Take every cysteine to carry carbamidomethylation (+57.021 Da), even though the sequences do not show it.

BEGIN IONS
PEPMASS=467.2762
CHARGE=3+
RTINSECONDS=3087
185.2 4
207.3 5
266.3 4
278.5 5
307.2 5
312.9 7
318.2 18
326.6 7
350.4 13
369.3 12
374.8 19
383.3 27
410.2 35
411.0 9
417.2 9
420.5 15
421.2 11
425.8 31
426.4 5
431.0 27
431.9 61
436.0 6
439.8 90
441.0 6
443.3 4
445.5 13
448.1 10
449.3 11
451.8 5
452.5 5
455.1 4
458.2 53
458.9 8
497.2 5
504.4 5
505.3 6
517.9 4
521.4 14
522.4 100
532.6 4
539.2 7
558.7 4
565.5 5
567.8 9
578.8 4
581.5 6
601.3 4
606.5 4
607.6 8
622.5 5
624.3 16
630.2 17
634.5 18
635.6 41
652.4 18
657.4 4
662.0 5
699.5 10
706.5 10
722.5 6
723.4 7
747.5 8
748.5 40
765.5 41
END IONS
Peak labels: 266.3 y2 +LK(+6); 522.4 y5 +GQA; 635.6 y6 +L; 748.5 y7 +L; 410.2 y8^2 +A; 652.4 b6; 765.5 b7 +L; 383.3 b7^2; 439.8 b8^2 +L; 567.8 b11^2 +GQA; 624.3 b12^2 +L; 504.4 y5-H2O; 747.5 b7-H2O; 431.0 b8-H2O^2
Interpretation: LMHQAALLGQALK(+6)
ID confidence: 99%
Also possible: none close
Formula: C56[13C]6H108N18O16S; Calculated monoisotopic mass: 1398.8113 Da; Mass error: -3.2 ppm; Matched intensity: 47%; Bond coverage: 6 of 12; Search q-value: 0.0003; Taxon: Mus musculus; Measured neutral mass: 1398.807 Da

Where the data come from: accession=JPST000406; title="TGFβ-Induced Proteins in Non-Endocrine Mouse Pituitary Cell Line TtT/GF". Organism(s): Mus musculus. Recorded for this sample: strain: TtT/GF; material: cultured cells; silac mix: vehicle (light) and TGFβ (heavy); fraction: fraction 22. The enzyme used for digestion was trypsin. Instrument | LTQ Orbitrap. The fragment scans are low resolution (about ±0.5 m/z).